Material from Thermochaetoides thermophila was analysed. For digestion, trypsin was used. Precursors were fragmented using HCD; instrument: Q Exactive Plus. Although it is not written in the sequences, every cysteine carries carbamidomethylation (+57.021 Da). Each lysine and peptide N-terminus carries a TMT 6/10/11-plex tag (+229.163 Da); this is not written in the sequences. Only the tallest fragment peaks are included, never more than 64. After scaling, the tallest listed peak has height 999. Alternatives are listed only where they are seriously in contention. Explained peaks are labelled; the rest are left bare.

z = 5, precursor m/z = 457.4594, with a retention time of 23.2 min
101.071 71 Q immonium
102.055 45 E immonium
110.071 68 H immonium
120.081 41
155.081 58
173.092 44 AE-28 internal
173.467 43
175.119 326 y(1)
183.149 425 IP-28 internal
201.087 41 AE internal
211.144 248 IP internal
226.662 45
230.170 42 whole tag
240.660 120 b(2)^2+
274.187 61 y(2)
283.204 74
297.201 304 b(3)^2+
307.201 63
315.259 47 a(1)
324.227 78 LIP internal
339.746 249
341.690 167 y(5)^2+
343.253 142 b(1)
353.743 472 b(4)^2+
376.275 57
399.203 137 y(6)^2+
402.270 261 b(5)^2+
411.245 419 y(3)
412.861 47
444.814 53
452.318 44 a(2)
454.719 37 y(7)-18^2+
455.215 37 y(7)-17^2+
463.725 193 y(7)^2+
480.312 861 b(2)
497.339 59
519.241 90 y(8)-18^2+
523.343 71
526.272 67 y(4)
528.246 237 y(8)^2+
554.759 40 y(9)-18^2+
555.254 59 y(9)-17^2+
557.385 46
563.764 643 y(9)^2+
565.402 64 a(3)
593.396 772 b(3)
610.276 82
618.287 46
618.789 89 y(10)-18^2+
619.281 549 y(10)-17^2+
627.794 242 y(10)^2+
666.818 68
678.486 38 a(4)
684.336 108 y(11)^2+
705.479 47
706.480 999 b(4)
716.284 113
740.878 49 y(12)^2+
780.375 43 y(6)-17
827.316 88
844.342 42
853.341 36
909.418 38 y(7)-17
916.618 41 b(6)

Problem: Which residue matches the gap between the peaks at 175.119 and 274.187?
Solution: The residue matching the gap of 99.068 is valine (V), residue mass 99.068.

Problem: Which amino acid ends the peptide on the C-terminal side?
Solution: R, arginine.

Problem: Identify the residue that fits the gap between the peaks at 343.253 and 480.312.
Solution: Measured gap 137.059 versus residue mass 137.059: a match to histidine (H).

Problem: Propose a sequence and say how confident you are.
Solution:
* IHLIPLLQAEEDRDHVR: 99%

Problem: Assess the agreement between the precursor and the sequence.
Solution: Expected m/z 457.4612; deviation -4.0 ppm.

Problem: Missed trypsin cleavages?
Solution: 1 missed, following R13.

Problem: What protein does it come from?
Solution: NADH dehydrogenase [ubiquinone] 1 alpha subcomplex subunit 13 (CTHT_0049240, G0SB83, Chaetomium thermophilum), residues 65 to 81.

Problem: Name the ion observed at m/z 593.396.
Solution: The peak at m/z 593.396 belongs to b(3), i.e. the first 3 residues (IHL), charge 1+.